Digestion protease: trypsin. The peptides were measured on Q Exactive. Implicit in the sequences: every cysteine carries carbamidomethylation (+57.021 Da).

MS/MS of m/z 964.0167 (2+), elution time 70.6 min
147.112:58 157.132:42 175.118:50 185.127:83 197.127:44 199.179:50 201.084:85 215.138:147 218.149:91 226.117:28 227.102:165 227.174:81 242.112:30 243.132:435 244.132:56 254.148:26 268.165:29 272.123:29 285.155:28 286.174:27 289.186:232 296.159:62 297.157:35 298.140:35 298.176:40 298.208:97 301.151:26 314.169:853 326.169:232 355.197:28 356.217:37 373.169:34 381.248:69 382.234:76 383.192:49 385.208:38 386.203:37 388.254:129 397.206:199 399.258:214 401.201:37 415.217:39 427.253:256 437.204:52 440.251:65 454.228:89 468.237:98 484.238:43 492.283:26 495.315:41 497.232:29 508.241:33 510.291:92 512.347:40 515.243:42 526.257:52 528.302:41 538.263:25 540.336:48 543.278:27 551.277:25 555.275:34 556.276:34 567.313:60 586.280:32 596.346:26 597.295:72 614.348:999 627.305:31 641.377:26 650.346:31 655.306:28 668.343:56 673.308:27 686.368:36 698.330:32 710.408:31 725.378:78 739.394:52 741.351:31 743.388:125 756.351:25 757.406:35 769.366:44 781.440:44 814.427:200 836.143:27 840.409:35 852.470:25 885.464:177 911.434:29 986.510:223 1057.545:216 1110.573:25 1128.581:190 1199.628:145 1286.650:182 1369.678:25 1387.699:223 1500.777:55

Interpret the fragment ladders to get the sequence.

The precursor sits at m/z 964.0167 with charge 2+, so the neutral mass is 1926.019 Da.

y series, read from the C-terminus, beginning at water plus a proton (19.018):
y1 147.112: +128.094 = K
y2 218.149: +71.037 = A
y3 289.186: +71.037 = A
y4 388.254: +99.068 = V
y6 614.348: +226.094 = a gap, perhaps E + P
y7 743.388: +129.040 = E
y8 814.427: +71.039 = A
y9 885.464: +71.037 = A
y10 986.510: +101.046 = T
y11 1057.545: +71.035 = A
y12 1128.581: +71.036 = A
y13 1199.628: +71.047 = A
y14 1286.650: +87.022 = S
y15 1387.699: +101.049 = T
y16 1500.777: +113.078 = L/I
The last y ion falls 426.25 short of MH+, which corresponds to an unread stretch

b ions, from the N-terminus, starting at a proton (1.007):
b2 243.132: +242.125 = a gap, perhaps E + L/I, or K + N
b3 314.169: +71.037 = A
b4 427.253: +113.084 = L/I
b5 540.336: +113.083 = L/I
b6 641.377: +101.041 = T

What the steps support is <242.125>ALLTSAAATAAE<226.094>VAAK; they leave the rest open. I and L are not distinguished.

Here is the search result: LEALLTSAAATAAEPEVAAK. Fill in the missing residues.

- LE: calculated 242.127, observed 242.125
- PE: calculated 226.095, observed 226.094
Whole peptide: calculated 1926.031 Da, measured 1926.019.

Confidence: almost certain, 99%
Fragment assignments:
mz,ion
147.112,y1
157.132,int(AL-CO)
185.127,int(AL)
199.179,int(LL-CO)
201.084,int(EA)
215.138,a2
218.149,y2
227.102,int(EP)
227.174,int(LL)
243.132,b2
272.123,int(AAE)
286.174,a3
289.186,y3
296.159,b3-H2O
298.140,int(AEP)
301.151,int(SAAA)
314.169,b3
326.169,int(PEV)
373.169,int(TAAE)
388.254,y4
397.206,int(PEVA)
399.258,a4
427.253,b4
540.336,b5
614.348,y6
641.377,b6
710.408,b7-H2O
725.378,y7-H2O
743.388,y7
781.440,b8-H2O
814.427,y8
852.470,b9-H2O
885.464,y9
986.510,y10
1057.545,y11
1110.573,y12-H2O
1128.581,y12
1199.628,y13
1286.650,y14
1369.678,y15-H2O
1387.699,y15
1500.777,y16